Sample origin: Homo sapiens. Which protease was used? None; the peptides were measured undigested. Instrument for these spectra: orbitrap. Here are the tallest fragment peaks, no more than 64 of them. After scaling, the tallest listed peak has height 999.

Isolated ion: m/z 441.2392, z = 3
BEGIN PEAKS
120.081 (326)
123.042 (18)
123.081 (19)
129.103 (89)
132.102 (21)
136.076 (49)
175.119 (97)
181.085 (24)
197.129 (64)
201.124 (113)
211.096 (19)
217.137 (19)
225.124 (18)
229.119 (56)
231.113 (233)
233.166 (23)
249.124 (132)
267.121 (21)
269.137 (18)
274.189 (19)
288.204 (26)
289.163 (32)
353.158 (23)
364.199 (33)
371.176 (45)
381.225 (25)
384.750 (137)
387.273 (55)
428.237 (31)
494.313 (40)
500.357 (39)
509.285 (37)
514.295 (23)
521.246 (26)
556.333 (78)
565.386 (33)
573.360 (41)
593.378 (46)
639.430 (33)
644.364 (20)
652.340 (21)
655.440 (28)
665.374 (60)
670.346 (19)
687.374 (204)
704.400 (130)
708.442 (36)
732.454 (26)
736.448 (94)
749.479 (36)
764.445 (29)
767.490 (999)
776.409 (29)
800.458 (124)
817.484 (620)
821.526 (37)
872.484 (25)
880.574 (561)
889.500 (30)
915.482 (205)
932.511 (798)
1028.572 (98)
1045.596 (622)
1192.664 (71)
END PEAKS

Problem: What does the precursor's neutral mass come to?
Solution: Result 1320.696 Da; calc: (m/z − 1.00728) × 3.

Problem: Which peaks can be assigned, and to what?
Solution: 120.081 -> immonium F, 175.119 -> y1+, 201.124 -> internal LD-CO, 229.119 -> internal LD, 249.124 -> a2+, 289.163 -> y2+, 428.237 -> y3-NH3+, 514.295 -> y8-H2O++, 556.333 -> y4-NH3+, 573.360 -> y4+, 687.374 -> y5-NH3+, 704.400 -> y5+, 800.458 -> y6-NH3+, 817.484 -> y6+, 915.482 -> y7-NH3+, 932.511 -> y7+, 1028.572 -> y8-NH3+, 1045.596 -> y8+, 1192.664 -> y9+

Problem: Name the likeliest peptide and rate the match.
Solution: EFLDIMKRNR 99%

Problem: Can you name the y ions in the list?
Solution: y1, y2, y4, y5, y6, y7, y8 and y9.

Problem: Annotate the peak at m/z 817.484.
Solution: m/z 817.484 is identified as y6+, representing the last 6 residues (IMKRNR), charge 1+.

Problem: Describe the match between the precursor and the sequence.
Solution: Calc. m/z 441.2397, error -1.1 ppm.

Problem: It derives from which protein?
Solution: Deoxyribonuclease TATDN1 (TATDN1, Q6P1N9), residues 156 to 165.